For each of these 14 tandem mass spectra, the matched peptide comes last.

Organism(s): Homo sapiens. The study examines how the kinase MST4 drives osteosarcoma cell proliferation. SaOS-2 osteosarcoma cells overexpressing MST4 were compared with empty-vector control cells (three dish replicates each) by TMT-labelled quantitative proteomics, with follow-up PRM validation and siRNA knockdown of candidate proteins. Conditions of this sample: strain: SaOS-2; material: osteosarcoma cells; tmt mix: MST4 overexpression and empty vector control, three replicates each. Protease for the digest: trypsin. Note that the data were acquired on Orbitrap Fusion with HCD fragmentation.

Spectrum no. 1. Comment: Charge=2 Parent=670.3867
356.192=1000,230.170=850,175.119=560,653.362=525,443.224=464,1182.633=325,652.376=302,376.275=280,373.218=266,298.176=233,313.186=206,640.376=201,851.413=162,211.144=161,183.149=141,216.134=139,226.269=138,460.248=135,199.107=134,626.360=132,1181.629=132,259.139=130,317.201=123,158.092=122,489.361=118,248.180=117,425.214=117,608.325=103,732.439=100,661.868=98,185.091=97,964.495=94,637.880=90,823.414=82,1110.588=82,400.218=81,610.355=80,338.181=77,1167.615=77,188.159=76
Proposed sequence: (+229.16)-SYQNEIK(+229.16), 90%
Modifications: a TMT 6/10/11-plex tag on the N-terminus and a TMT 6/10/11-plex tag on K7
Formula: C54[13C]8H100N12[15N]2O18
Mass error: +2.9 ppm
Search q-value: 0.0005
Organism: Homo sapiens
Peak annotations: {"whole tag": 230.170, "b1": 317.201, "y1": 376.275, "y2": 489.361, "b3": 608.325, "p-NH3++": 661.868, "y4": 732.439, "a5": 823.414, "b5": 851.413, "b6": 964.495}

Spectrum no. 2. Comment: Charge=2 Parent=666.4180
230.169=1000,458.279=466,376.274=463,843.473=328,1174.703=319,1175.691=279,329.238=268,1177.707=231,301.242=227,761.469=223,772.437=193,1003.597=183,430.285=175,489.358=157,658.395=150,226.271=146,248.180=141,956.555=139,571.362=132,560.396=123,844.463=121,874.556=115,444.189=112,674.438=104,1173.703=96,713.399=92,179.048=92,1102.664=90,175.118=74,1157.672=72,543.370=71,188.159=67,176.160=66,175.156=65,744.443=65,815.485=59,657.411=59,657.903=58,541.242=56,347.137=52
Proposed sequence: (+229.16)-VEISNAIK(+229.16), 99%
Modifications: a TMT 6/10/11-plex tag on the N-terminus and a TMT 6/10/11-plex tag on K8
Formula: C54[13C]8H108N12[15N]2O17
Mass error: -0.9 ppm
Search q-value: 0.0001
Organism: Homo sapiens
Peak annotations: {"whole tag": 230.169, "a1": 301.242, "b1": 329.238, "y1": 376.274, "a2": 430.285, "b2": 458.279, "y2": 489.358, "a3": 543.370, "y3": 560.396, "b3": 571.362, "p-H2O++": 657.411, "p-NH3++": 657.903, "b4": 658.395, "y4": 674.438, "y5-NH3": 744.443, "y5": 761.469, "b5": 772.437, "b6": 843.473, "y6": 874.556, "b7": 956.555, "y7": 1003.597}

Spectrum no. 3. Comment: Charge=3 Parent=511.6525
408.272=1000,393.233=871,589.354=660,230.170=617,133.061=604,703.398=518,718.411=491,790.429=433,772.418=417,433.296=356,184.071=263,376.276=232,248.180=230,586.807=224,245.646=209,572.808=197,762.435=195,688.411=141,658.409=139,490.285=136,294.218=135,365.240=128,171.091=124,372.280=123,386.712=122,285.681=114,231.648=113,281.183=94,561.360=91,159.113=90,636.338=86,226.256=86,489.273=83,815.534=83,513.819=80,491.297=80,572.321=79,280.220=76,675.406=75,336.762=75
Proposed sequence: (+229.16)-K(+229.16)IDPNMK(+229.16), 90%
Modifications: a TMT 6/10/11-plex tag on the N-terminus, a TMT 6/10/11-plex tag on K1 and a TMT 6/10/11-plex tag on K7
Formula: C60[13C]12H124N13[15N]3O17S
Mass error: -0.5 ppm
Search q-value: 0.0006
Organism: Homo sapiens
Peak annotations: {"whole tag": 230.170, "y2-NH3++": 245.646, "b1++": 294.218, "y1": 376.276, "b3++": 408.272, "y2-NH3": 490.285, "b5++": 513.819, "y4": 718.411, "b3": 815.534}

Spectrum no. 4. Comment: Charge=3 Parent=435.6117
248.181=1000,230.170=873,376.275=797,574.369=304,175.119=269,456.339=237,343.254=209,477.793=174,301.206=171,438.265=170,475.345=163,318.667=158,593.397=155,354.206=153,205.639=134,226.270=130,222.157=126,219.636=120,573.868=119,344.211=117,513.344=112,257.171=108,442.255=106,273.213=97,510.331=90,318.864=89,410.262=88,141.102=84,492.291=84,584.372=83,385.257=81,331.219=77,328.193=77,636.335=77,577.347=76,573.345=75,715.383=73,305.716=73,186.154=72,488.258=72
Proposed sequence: (+229.16)-IIHQAHK(+229.16), 99%
Modifications: a TMT 6/10/11-plex tag on the N-terminus and a TMT 6/10/11-plex tag on K7
Formula: C54[13C]8H103N15[15N]2O13
Mass error: +0.2 ppm
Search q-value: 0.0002
Organism: Homo sapiens
Peak annotations: {"whole tag": 230.170, "y2++": 257.171, "b1": 343.254, "y1": 376.275, "b2": 456.339, "y3": 584.372, "b3": 593.397}

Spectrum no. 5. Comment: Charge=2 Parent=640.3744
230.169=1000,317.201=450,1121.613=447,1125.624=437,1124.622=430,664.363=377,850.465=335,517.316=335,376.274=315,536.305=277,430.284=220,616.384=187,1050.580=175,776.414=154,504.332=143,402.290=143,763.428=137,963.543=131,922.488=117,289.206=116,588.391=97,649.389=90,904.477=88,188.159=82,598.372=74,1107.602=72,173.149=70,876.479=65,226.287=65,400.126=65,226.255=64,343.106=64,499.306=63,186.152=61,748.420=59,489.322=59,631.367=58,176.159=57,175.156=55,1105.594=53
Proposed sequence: (+229.16)-SISVC(+57.02)QK(+229.16), 99%
Modifications: a TMT 6/10/11-plex tag on the N-terminus, carbamidomethylation on C5 and a TMT 6/10/11-plex tag on K7
Formula: C49[13C]8H100N12[15N]2O16S
Mass error: -2.3 ppm
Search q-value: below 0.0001
Organism: Homo sapiens
Peak annotations: {"whole tag": 230.169, "a1": 289.206, "b1": 317.201, "y1": 376.274, "a2": 402.290, "b2": 430.284, "a3": 489.322, "b3-H2O": 499.306, "y2": 504.332, "b3": 517.316, "a4": 588.391, "b4-H2O": 598.372, "b4": 616.384, "p-H2O++": 631.367, "y3": 664.363, "a5": 748.420, "y4": 763.428, "b5": 776.414, "y5": 850.465, "a6": 876.479, "b6": 904.477, "y6": 963.543}

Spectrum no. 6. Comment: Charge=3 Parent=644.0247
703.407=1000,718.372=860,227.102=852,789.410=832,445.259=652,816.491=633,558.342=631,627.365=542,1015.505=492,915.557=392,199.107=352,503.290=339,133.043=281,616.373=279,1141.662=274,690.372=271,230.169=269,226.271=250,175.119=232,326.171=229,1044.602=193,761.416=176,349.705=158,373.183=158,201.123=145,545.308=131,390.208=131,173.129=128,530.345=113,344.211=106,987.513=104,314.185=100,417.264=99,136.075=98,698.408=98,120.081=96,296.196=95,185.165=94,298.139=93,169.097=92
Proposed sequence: (+229.16)-NTLC(+57.02)APEVISLINTR, 99%
Modifications: a TMT 6/10/11-plex tag on the N-terminus and carbamidomethylation on C4
Formula: C80[13C]4H145N22[15N]O26S
Mass error: -1.7 ppm
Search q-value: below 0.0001
Organism: Homo sapiens
Peak annotations: {"Imm-C(cam)": 133.043, "int(AP)": 169.097, "int(IS-CO)": 173.129, "y1": 175.119, "int(PE-CO)": 199.107, "int(IS)": 201.123, "int(PE)": 227.102, "whole tag": 230.169, "int(APE)": 298.139, "int(PEV)": 326.171, "b1": 344.211, "y3-NH3": 373.183, "y3": 390.208, "a2": 417.264, "b2": 445.259, "y4": 503.290, "a3": 530.345, "b3": 558.342, "y5": 616.373, "y6": 703.407, "b4": 718.372, "a5": 761.416, "b5": 789.410, "y7": 816.491, "y8": 915.557, "a7": 987.513, "b7": 1015.505, "y9": 1044.602, "y10": 1141.662}

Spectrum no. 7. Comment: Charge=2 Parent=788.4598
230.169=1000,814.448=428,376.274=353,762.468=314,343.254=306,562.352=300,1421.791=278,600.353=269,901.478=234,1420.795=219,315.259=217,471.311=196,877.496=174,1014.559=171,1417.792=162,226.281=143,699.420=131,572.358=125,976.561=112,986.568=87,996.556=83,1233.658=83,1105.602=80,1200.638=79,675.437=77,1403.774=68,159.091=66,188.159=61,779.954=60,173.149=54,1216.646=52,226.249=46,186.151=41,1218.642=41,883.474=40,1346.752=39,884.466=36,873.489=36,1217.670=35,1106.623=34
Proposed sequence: (+229.16)-LQEVDSLWK(+229.16), 99%
Modifications: a TMT 6/10/11-plex tag on the N-terminus and a TMT 6/10/11-plex tag on K9
Formula: C67[13C]8H120N14[15N]2O20
Mass error: -1.5 ppm
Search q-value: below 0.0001
Organism: Homo sapiens
Peak annotations: {"Imm-W": 159.091, "whole tag": 230.169, "a1": 315.259, "b1": 343.254, "y1": 376.274, "b2": 471.311, "y2": 562.352, "a3": 572.358, "b3": 600.353, "y3": 675.437, "b4": 699.420, "y4": 762.468, "b5": 814.448, "a6": 873.489, "y5": 877.496, "b6-H2O": 883.474, "b6": 901.478, "y6": 976.561, "a7": 986.568, "b7-H2O": 996.556, "b7": 1014.559, "y7": 1105.602, "b8": 1200.638, "y8-NH3": 1216.646, "y8": 1233.658}

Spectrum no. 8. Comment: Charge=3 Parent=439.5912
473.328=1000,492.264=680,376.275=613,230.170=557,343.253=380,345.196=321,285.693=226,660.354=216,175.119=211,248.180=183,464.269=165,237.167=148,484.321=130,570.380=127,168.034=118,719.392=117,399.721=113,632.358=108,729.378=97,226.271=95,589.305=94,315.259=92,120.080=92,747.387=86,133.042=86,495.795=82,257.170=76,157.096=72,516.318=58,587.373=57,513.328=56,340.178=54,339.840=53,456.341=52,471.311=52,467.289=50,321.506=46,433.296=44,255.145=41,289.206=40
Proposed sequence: (+229.16)-DFPASPPK(+229.16), 99%
Modifications: a TMT 6/10/11-plex tag on the N-terminus and a TMT 6/10/11-plex tag on K8
Formula: C56[13C]8H99N11[15N]2O16
Mass error: -1.8 ppm
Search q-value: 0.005
Organism: Homo sapiens
Peak annotations: {"Imm-F": 120.080, "whole tag": 230.170, "y2++": 237.167, "y3++": 285.693, "b1": 345.196, "y1": 376.275, "a2": 464.269, "y2": 473.328, "b2": 492.264, "y3": 570.380, "a4": 632.358, "b4": 660.354, "a5": 719.392, "b5-H2O": 729.378, "b5": 747.387}

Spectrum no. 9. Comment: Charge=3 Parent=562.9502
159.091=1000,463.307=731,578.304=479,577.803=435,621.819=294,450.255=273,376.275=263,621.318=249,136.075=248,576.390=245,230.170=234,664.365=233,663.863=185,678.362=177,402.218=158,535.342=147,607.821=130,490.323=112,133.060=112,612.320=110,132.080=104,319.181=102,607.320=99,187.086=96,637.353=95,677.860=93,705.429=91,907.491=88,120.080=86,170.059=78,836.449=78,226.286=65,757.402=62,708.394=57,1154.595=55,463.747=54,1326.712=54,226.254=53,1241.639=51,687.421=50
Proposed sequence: (+229.16)-LFM(+15.99)AQALQEYNN, 90%
Modifications: a TMT 6/10/11-plex tag on the N-terminus and oxidation on M3
Formula: C72[13C]4H116N17[15N]O23S
Mass error: +0.1 ppm
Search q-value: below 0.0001
Organism: Homo sapiens
Peak annotations: {"Imm-F": 120.080, "y1": 133.060, "Imm-Y": 136.075, "whole tag": 230.170, "b2": 490.323, "b3": 637.353, "b4": 708.394, "b5": 836.449, "b6": 907.491}

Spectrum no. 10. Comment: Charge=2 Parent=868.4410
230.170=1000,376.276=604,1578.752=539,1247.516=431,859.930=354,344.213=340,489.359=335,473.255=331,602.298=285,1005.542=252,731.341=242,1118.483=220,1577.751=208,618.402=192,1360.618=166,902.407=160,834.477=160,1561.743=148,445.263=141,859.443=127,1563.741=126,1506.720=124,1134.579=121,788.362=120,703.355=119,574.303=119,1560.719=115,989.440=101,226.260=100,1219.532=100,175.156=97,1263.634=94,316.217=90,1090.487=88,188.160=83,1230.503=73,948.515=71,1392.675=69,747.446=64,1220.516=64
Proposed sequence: (+229.16)-NEEEGNSEEIK(+229.16), 99%
Modifications: a TMT 6/10/11-plex tag on the N-terminus and a TMT 6/10/11-plex tag on K11
Formula: C66[13C]8H120N16[15N]2O29
Mass error: -0.2 ppm
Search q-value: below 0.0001
Organism: Homo sapiens
Peak annotations: {"whole tag": 230.170, "a1": 316.217, "b1": 344.213, "y1": 376.276, "a2": 445.263, "b2": 473.255, "y2": 489.359, "a3": 574.303, "b3": 602.298, "y3": 618.402, "b4": 731.341, "y4": 747.446, "b5": 788.362, "y5": 834.477, "p-H2O++": 859.443, "p-NH3++": 859.930, "b6": 902.407, "y6": 948.515, "b7": 989.440, "y7": 1005.542, "a8": 1090.487, "b8": 1118.483, "y8": 1134.579, "a9": 1219.532, "b9-NH3": 1230.503, "b9": 1247.516, "y9": 1263.634, "b10": 1360.618, "y10": 1392.675}

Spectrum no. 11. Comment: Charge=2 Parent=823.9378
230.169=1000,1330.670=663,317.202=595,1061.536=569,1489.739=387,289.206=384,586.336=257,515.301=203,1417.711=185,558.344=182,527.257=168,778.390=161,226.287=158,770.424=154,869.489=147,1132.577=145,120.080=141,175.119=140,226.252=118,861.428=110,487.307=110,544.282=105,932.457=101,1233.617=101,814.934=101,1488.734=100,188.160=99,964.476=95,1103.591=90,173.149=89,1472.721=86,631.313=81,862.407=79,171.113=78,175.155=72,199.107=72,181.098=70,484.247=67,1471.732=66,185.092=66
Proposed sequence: (+229.16)-SPTAPSVFSPTGNR, 99%
Modifications: a TMT 6/10/11-plex tag on the N-terminus
Formula: C69[13C]4H116N19[15N]O23
Mass error: -1.0 ppm
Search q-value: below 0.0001
Organism: Homo sapiens
Peak annotations: {"Imm-F": 120.080, "int(PT-CO)": 171.113, "y1": 175.119, "int(PT-H2O)": 181.098, "int(PS)": 185.092, "int(PT)": 199.107, "whole tag": 230.169, "a1": 289.206, "b1": 317.202, "a3": 487.307, "b3": 515.301, "y5-NH3": 527.257, "y5": 544.282, "a4": 558.344, "b4": 586.336, "y6": 631.313, "b6": 770.424, "y7": 778.390, "p-H2O++": 814.934, "b7": 869.489, "y9": 964.476, "y10": 1061.536, "b9": 1103.591, "y11": 1132.577, "y12": 1233.617, "y13": 1330.670}

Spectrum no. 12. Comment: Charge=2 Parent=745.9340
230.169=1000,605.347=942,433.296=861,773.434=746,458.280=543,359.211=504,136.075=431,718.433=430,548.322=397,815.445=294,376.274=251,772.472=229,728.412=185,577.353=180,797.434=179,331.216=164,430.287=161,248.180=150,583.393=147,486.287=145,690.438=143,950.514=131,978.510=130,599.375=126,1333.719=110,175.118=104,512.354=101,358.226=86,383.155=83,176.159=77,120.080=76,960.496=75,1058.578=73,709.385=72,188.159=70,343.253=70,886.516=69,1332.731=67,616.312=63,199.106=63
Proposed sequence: (+229.16)-EVFIPQDGK(+229.16), 99%
Modifications: a TMT 6/10/11-plex tag on the N-terminus and a TMT 6/10/11-plex tag on K9
Formula: C63[13C]8H113N13[15N]2O19
Mass error: -0.8 ppm
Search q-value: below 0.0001
Organism: Homo sapiens
Peak annotations: {"Imm-F": 120.080, "whole tag": 230.169, "a1": 331.216, "b1": 359.211, "y1": 376.274, "a2": 430.287, "y2": 433.296, "b2": 458.280, "y3": 548.322, "a3": 577.353, "b3": 605.347, "a4": 690.438, "b4": 718.433, "y5": 773.434, "y6": 886.516, "b7": 1058.578}

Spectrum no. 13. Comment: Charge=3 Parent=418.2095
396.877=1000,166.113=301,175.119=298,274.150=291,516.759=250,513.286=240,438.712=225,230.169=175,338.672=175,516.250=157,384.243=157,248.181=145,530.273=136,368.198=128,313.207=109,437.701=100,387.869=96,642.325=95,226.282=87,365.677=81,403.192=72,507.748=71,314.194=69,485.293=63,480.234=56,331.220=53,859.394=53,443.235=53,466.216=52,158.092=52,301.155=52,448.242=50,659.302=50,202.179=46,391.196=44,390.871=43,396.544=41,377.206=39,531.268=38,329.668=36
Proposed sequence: (+229.16)-M(+15.99)AEESERR, 99%
Modifications: a TMT 6/10/11-plex tag on the N-terminus and oxidation on M1
Formula: C46[13C]4H86N15[15N]O19S
Mass error: -1.1 ppm
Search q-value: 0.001
Organism: Homo sapiens
Peak annotations: {"y1-NH3": 158.092, "y2++": 166.113, "y1": 175.119, "whole tag": 230.169, "y4++": 274.150, "y2-H2O": 313.207, "y2-NH3": 314.194, "y5-H2O++": 329.668, "y2": 331.220, "y5++": 338.672, "b1": 377.206, "b2-CH4SO": 384.243, "p-CH4SO+++": 396.877, "y6++": 403.192, "y7++": 438.712, "y3-NH3": 443.235, "b2": 448.242, "b3-CH4SO": 513.286, "y4-NH3": 530.273, "b4-CH4SO": 642.325, "y7-NH3": 859.394}

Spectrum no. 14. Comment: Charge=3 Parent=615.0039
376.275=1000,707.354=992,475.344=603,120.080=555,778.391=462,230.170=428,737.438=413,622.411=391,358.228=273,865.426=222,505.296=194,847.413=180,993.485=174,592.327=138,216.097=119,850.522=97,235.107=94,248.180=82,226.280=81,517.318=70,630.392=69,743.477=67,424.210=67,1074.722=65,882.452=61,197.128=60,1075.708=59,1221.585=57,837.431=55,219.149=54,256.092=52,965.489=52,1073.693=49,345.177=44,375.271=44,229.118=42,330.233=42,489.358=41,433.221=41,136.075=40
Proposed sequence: (+229.16)-QFSDASQLDFVK(+229.16), 99%
Modifications: a TMT 6/10/11-plex tag on the N-terminus and a TMT 6/10/11-plex tag on K12
Formula: C78[13C]8H133N17[15N]2O25
Mass error: -1.6 ppm
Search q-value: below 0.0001
Organism: Homo sapiens
Peak annotations: {"Imm-F": 120.080, "int(SQ)": 216.097, "int(LD)": 229.118, "whole tag": 230.170, "int(FS)": 235.107, "a1": 330.233, "b1": 358.228, "y1": 376.275, "y2": 475.344, "b2": 505.296, "b3": 592.327, "y3": 622.411, "b4": 707.354, "y4": 737.438, "b5": 778.391, "a6": 837.431, "b6-H2O": 847.413, "y5": 850.522, "b6": 865.426, "a7": 965.489, "b7": 993.485, "b9": 1221.585}